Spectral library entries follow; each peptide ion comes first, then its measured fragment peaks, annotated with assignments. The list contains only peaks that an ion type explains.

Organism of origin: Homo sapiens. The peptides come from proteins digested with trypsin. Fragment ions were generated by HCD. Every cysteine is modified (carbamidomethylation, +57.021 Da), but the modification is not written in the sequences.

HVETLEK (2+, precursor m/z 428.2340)
110.072 : 1000 = immonium H
129.103 : 483 = y1-H2O
130.087 : 438 = y1-NH3
147.114 : 529 = y1
187.144 : 15 = internal TL-CO
209.141 : 759 = a2
213.088 : 18 = internal ET-H2O
215.140 : 23 = internal TL
229.120 : 50 = internal VE
231.099 : 17 = internal ET
237.136 : 764 = b2
243.135 : 56 = internal LE
258.146 : 338 = y2-H2O
276.157 : 224 = y2
312.156 : 52 = internal VET-H2O
326.173 : 65 = internal ETL-H2O
330.168 : 83 = internal VET
344.183 : 44 = internal ETL
348.168 : 190 = b3-H2O
366.179 : 136 = b3
389.240 : 100 = y3
419.230 : 108 = p-H2O(2+)
443.252 : 22 = internal VETL
449.217 : 229 = b4-H2O
467.228 : 339 = b4
472.283 : 15 = y4-H2O
473.225 : 37 = internal ETLE
490.290 : 170 = y4
552.319 : 142 = a5
562.302 : 264 = b5-H2O
580.313 : 329 = b5
601.323 : 135 = y5-H2O
619.333 : 513 = y5
681.363 : 62 = a6
691.347 : 48 = b6-H2O
700.395 : 22 = y6-H2O
709.355 : 263 = b6
718.402 : 535 = y6
Conf.: 99%